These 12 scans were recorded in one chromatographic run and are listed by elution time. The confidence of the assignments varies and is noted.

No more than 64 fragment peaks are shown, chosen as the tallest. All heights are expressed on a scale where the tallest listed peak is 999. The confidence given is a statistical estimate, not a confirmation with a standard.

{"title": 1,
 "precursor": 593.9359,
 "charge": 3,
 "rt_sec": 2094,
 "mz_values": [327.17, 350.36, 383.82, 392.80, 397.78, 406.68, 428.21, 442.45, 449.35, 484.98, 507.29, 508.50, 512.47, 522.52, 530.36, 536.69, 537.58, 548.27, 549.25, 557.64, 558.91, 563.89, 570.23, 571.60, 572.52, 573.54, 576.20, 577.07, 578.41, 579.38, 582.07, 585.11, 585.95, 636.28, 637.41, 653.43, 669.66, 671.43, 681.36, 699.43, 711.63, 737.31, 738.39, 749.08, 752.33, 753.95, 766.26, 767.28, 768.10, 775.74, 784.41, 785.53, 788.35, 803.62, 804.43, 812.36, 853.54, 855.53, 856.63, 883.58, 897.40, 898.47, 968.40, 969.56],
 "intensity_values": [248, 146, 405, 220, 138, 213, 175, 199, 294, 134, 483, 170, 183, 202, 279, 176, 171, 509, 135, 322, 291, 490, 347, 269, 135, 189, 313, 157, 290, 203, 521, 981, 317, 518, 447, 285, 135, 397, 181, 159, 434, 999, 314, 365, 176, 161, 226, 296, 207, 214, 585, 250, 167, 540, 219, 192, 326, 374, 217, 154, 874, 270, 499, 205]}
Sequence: M[Oxidation]RVNVT[Dehydrated]LAC[Carbamidomethyl]TEC[Carbamidomethyl]GDR (leaning)
Ions assigned: 350.36 b6^2 | 397.78 b7-H2O^2 | 406.68 b7^2 | 442.45 b8^2 | 449.35 y7^2 | 484.98 y8^2 | 507.29 y4 | 522.52 b9^2 | 636.28 y5 | 681.36 b6-H2O | 699.43 b6 | 737.31 y6 | 738.39 y6 13C | 803.62 b14^2 | 883.58 b8 | 897.40 y7 | 898.47 y7 13C | 968.40 y8 | 969.56 y8 13C

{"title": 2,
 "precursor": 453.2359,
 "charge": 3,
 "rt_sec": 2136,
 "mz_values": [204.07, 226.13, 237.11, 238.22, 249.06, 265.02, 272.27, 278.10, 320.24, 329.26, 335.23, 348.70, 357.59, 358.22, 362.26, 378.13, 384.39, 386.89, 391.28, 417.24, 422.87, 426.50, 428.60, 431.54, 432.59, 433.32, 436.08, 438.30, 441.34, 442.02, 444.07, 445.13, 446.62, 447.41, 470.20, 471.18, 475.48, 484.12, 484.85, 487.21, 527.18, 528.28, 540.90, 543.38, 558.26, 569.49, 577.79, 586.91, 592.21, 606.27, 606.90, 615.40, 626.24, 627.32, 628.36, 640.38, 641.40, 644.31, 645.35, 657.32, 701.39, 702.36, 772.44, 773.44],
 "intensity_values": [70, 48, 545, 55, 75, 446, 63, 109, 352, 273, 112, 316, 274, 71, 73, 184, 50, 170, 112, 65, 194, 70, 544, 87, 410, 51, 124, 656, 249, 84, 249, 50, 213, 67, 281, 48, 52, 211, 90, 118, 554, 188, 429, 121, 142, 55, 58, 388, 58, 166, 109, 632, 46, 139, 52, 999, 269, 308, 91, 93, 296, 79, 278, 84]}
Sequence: unknown

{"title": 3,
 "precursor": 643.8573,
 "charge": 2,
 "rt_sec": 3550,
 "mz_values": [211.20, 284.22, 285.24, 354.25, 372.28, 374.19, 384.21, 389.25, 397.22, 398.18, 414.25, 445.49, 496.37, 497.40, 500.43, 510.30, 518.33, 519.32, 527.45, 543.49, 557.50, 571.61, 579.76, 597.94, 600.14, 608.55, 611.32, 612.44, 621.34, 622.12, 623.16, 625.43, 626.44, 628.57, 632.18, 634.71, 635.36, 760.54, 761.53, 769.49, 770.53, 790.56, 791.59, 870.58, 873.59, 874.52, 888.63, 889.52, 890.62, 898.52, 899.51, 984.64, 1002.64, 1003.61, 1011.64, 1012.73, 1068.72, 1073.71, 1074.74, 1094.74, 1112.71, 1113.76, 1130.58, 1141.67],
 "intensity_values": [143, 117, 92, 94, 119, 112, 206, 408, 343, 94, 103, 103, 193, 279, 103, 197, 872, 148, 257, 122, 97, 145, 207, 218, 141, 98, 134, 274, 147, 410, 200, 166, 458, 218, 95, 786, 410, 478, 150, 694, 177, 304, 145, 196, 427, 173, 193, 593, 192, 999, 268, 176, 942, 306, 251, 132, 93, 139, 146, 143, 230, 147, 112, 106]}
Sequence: [Carbamidomethyl]-AREIIEEITR (leaning)
Ions assigned: 285.24 b2 | 389.25 y3 | 397.22 b3-NH3 | 398.18 b3-NH3 13C | 414.25 b3 | 510.30 b4-NH3 | 518.33 y4 | 519.32 y4 13C | 527.45 b4 | 612.44 a5 | 634.71 p-H2O^2 | 760.54 y6 | 761.53 y6 13C | 769.49 b6 | 770.53 b6 13C | 870.58 a7 | 873.59 y7 | 874.52 y7 13C | 898.52 b7 | 899.51 b7 13C | 984.64 y8-H2O | 1002.64 y8 | 1003.61 y8 13C | 1011.64 b8 | 1012.73 b8 13C | 1094.74 b9-H2O | 1112.71 b9 | 1113.76 b9 13C | 1141.67 y9-NH3

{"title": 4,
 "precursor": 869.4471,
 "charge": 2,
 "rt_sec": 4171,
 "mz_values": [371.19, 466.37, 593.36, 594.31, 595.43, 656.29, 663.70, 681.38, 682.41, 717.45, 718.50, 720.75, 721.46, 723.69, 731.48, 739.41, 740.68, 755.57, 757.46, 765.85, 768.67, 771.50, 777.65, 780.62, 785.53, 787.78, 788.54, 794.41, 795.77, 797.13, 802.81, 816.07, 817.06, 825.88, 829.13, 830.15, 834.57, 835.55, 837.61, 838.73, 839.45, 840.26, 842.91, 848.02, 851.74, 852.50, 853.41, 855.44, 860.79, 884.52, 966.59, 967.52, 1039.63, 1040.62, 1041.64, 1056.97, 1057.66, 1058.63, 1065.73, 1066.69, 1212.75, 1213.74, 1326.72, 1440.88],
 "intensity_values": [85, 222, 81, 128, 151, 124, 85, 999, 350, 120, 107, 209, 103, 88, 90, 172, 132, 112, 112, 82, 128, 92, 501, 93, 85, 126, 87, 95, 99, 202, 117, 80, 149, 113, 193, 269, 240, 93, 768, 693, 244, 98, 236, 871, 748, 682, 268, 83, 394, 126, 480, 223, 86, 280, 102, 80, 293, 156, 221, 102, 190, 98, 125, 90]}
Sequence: ALLNNM[Oxidation]VQ[Deamidated]GVSQGYVK (confident)
Calculated mass: 1736.8767 Da
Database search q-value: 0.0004
Ions assigned: 466.37 y4 | 594.31 y5 | 681.38 y6 | 682.41 y6 13C | 755.57 b7-NH3 | 777.65 y14^2 | 780.62 y7 | 837.61 y8 | 860.79 p-H2O^2 | 884.52 b8-NH3 | 966.59 y9 | 967.52 y9 13C | 1039.63 b10-H2O | 1040.62 b10-NH3 | 1041.64 b10-NH3 13C | 1057.66 b10 | 1058.63 b10 13C | 1065.73 y10 | 1066.69 y10 13C | 1212.75 y11 | 1213.74 y11 13C | 1326.72 y12 | 1440.88 y13

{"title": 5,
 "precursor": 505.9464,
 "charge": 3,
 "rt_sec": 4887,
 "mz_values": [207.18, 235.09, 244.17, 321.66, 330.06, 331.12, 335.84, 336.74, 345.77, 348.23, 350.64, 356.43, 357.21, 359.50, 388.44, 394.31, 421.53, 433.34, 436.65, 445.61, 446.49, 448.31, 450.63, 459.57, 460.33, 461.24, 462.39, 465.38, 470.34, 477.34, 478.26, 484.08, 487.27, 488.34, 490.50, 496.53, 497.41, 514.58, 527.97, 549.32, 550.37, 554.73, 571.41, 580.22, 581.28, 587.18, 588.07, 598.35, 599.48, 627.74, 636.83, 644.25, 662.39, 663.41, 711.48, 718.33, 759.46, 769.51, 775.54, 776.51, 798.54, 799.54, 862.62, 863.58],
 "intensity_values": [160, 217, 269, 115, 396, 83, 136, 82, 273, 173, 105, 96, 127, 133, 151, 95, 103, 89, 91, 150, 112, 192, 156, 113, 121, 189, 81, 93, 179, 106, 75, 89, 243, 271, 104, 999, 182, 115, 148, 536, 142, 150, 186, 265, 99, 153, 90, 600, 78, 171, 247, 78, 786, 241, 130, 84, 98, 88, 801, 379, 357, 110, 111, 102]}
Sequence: M[Oxidation]KD[Dehydrated]TLMSIQIIPK (tentative); alternatively MKDT[Dehydrated]LM[Oxidation]SIQIIPK (doubtful); alternatively MKD[Dehydrated]TLM[Oxidation]SIQIIPK (doubtful)
Ions assigned for the first candidate: 244.17 y2 | 356.43 y6^2 | 357.21 y3 | 465.38 y8^2 | 470.34 y4 | 587.18 b5 | 598.35 y5 | 599.48 y5 13C | 636.83 b11^2 | 711.48 y6 | 718.33 b6 | 798.54 y7 | 799.54 y7 13C

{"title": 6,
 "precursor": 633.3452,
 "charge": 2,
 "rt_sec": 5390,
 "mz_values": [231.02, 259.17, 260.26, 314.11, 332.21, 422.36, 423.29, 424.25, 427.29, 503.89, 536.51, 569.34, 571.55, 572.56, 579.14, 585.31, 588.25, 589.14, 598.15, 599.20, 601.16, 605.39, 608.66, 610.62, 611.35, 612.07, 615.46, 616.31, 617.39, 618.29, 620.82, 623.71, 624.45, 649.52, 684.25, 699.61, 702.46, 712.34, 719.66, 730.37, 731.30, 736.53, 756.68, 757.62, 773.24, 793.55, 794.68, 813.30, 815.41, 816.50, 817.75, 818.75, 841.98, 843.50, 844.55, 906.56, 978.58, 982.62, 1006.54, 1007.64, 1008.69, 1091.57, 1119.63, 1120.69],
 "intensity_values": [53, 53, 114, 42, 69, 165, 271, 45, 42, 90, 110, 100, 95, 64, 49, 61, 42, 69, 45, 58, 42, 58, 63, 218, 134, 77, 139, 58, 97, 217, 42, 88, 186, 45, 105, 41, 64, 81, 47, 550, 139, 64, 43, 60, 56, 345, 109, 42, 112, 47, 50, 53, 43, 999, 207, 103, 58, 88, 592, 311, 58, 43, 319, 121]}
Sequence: M[Oxidation]E[Dehydrated]TIGSIIYLK (fairly confident)
Calculated mass: 1264.6737 Da
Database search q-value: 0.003
Ions assigned: 259.17 b2 | 260.26 y2 | 332.21 a3 | 423.29 y3 | 424.25 y3 13C | 536.51 y4 | 599.20 b6-H2O | 617.39 b6 | 624.45 p-H2O^2 | 649.52 y5 | 702.46 a7 | 712.34 b7-H2O | 730.37 b7 | 731.30 b7 13C | 736.53 y6 | 793.55 y7 | 794.68 y7 13C | 843.50 b8 | 844.55 b8 13C | 906.56 y8 | 978.58 a9 | 1006.54 b9 | 1007.64 y9 | 1008.69 y9 13C | 1119.63 b10 | 1120.69 b10 13C

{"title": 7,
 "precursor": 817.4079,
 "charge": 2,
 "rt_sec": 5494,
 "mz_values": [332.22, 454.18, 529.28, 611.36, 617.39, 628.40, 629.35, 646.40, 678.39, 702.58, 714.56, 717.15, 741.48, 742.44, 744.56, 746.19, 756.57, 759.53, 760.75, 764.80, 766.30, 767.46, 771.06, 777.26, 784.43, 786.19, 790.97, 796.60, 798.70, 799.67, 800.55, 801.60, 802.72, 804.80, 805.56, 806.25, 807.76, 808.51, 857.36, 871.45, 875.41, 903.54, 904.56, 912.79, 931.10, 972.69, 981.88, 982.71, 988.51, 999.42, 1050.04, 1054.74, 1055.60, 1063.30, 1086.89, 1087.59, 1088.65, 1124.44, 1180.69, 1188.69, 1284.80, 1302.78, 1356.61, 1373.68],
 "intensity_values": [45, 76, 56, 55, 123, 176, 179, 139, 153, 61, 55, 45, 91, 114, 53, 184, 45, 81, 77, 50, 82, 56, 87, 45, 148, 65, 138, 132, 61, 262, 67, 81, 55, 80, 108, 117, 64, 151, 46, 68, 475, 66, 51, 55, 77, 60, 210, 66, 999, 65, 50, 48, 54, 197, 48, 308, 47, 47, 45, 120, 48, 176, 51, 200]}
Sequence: unknown

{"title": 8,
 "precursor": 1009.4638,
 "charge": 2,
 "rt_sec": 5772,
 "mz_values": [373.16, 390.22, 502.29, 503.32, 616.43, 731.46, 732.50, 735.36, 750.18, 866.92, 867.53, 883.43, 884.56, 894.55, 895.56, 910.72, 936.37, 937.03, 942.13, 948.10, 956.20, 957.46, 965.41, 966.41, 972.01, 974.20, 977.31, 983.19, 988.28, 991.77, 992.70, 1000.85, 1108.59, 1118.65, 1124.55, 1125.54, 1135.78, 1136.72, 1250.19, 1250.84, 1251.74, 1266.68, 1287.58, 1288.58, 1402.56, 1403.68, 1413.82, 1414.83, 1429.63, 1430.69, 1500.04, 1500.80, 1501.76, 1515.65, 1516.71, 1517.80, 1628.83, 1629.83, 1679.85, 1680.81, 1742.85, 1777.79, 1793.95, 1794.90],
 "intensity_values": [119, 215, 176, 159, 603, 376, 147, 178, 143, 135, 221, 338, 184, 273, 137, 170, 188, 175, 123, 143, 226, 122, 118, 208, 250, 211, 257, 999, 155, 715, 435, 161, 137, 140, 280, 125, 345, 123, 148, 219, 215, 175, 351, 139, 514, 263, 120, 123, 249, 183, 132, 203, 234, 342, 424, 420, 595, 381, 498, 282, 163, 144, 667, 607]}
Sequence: not identified

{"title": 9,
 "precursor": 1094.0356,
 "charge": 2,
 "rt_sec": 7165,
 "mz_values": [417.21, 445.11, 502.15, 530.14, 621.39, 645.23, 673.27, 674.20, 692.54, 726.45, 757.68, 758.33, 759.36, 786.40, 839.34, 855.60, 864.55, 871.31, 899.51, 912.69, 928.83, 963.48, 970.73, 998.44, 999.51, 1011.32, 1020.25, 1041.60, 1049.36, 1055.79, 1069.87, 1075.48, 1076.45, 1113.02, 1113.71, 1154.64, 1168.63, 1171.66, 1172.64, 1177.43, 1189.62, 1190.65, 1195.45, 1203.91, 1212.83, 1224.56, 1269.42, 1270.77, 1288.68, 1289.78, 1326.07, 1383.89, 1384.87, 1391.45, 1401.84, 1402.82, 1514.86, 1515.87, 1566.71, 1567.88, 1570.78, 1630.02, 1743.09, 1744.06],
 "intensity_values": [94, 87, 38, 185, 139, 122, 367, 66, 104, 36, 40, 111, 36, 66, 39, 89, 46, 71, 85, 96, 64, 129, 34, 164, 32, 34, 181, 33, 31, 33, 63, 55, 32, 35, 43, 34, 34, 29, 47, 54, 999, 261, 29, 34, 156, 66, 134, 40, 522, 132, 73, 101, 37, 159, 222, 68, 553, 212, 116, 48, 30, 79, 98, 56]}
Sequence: M[Oxidation]AED[Dehydrated]IDLIVPEVNEPTFTR (tentative); alternatively M[Oxidation]AE[Dehydrated]DIDLIVPEVNEPTFTR (tentative)
Ions assigned for the first candidate: 417.21 a4 | 445.11 b4 | 530.14 a5 | 621.39 y5 | 645.23 a6 or y11^2 | 673.27 b6 | 674.20 b6 13C | 692.54 y12-H2O^2 | 758.33 a7 | 786.40 b7 | 864.55 y7 | 899.51 b8 | 963.48 y8 | 998.44 b9 | 999.51 b9 13C | 1075.48 y9-NH3 | 1076.45 y9-NH3 13C | 1171.66 y10-H2O | 1172.64 y10-NH3 | 1189.62 y10 | 1190.65 y10 13C | 1224.56 b11 | 1270.77 y11-H2O | 1288.68 y11 | 1289.78 y11 13C | 1401.84 y12 | 1402.82 y12 13C | 1514.86 y13 | 1515.87 y13 13C | 1566.71 b14 | 1567.88 b14 13C | 1630.02 y14 | 1743.09 y15 | 1744.06 y15 13C

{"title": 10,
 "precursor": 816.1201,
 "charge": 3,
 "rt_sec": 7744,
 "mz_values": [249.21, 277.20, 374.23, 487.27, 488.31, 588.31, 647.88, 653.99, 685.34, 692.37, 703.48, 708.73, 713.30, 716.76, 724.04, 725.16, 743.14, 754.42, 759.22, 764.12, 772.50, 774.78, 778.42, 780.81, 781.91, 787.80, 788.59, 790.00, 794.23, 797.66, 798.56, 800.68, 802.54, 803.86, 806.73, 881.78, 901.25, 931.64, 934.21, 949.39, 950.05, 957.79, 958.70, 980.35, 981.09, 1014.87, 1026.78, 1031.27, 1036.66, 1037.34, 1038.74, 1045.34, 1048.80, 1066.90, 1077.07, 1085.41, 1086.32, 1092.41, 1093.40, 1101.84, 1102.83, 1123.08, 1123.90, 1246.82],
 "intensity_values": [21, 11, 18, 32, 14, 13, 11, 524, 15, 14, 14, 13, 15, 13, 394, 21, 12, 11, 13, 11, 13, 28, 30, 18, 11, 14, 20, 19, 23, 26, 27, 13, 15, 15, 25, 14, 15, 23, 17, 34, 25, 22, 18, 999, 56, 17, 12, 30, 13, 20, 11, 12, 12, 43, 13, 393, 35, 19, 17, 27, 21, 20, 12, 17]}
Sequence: LYPIPGGSIMGIPTDIKPFVTTK at M+1 (fairly confident)
Calculated mass: 2444.3389 Da
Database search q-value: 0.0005
Ions assigned: 249.21 a2 | 487.27 b4 | 488.31 b4 13C | 653.99 y19^3 | 724.04 y21^3 | 774.78 y14^2 | 778.42 y22^3 | 931.64 y18^2 | 980.35 y19^2 | 1085.41 y21^2

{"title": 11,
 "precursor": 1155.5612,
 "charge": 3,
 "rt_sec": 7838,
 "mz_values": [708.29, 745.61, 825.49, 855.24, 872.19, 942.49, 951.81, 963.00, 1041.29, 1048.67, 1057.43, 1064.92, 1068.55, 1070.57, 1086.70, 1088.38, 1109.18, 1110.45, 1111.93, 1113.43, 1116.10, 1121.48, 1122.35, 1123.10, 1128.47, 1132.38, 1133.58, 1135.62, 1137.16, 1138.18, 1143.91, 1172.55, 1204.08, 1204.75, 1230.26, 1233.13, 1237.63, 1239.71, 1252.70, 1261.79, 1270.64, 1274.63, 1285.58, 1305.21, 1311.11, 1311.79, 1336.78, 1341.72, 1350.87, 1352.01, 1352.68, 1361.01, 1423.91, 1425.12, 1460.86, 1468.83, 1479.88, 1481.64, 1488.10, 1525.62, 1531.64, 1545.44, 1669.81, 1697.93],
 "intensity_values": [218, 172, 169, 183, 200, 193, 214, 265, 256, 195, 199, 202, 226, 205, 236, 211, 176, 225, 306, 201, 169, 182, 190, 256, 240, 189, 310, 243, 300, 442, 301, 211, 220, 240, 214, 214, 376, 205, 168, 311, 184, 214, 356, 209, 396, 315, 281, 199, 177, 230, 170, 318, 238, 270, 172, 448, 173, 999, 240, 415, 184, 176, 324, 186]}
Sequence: LAETLSEVVDTPM[Oxidation]HQVNC[Carbamidomethyl]SVDLDTESLLGFK at M+1 (leaning); alternatively LAETLSEVVDTP[Oxidation]MHQVNC[Carbamidomethyl]SVDLDTESLLGFK at M+1 (doubtful)
Ions assigned for the first candidate: 825.49 b8-H2O or b15-H2O^2 | 942.49 b9 | 963.00 y17^2 | 1064.92 b19^2 | 1204.08 y21^2 | 1237.63 y11 | 1261.79 y22^2 | 1285.58 b23^2 | 1311.11 y23^2 | 1336.78 y12 | 1361.01 y24^2 | 1423.91 y13 | 1468.83 y26^2 | 1525.62 y27^2 | 1697.93 y15

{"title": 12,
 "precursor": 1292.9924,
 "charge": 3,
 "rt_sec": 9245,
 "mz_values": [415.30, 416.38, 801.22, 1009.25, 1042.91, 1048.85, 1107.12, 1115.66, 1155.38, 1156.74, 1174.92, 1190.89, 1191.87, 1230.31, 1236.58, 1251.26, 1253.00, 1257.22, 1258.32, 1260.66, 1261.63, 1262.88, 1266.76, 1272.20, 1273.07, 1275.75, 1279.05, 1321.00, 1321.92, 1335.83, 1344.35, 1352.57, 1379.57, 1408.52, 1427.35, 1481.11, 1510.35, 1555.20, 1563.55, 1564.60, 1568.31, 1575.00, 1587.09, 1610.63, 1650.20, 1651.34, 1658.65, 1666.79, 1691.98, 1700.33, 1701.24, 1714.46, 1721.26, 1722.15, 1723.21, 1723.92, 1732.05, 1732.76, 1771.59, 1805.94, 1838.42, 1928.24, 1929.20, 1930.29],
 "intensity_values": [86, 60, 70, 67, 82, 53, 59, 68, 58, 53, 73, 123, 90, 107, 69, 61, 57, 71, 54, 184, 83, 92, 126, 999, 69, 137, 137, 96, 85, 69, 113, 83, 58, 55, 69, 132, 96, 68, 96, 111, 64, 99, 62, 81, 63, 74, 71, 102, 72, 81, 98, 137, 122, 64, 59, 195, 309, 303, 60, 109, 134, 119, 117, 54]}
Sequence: NEGFQELVKEIANQVLDTKAETVEALM[Oxidation]ETTLPN[Deamidated]GK (doubtful); alternatively NEGFQELVKEIAN[Deamidated]QVLDTKAETVEALM[Oxidation]ETTLPNGK (doubtful); alternatively NEGFQELVKEIANQ[Deamidated]VLDTKAETVEALM[Oxidation]ETTLPNGK (doubtful)
Ions assigned for the first candidate: 801.22 b14^2 | 1156.74 b10-H2O | 1321.00 y12 | 1321.92 y12 13C | 1352.57 y25^2 | 1379.57 b25^2 | 1481.11 y27^2 | 1587.09 y29^2 | 1650.20 y15 | 1700.33 b15 | 1701.24 b15 13C | 1721.26 y16 | 1722.15 y16 13C | 1928.24 b17 | 1929.20 b17 13C

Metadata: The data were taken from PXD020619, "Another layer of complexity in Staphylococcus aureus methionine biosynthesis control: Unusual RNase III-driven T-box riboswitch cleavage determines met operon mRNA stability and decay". Sampled organism(s): Staphylococcus aureus subsp. aureus str. Newman. Peptides were generated by digestion with trypsin. Fragmentation used: CID. Low-resolution MS/MS; allow 0.5 m/z on fragment masses.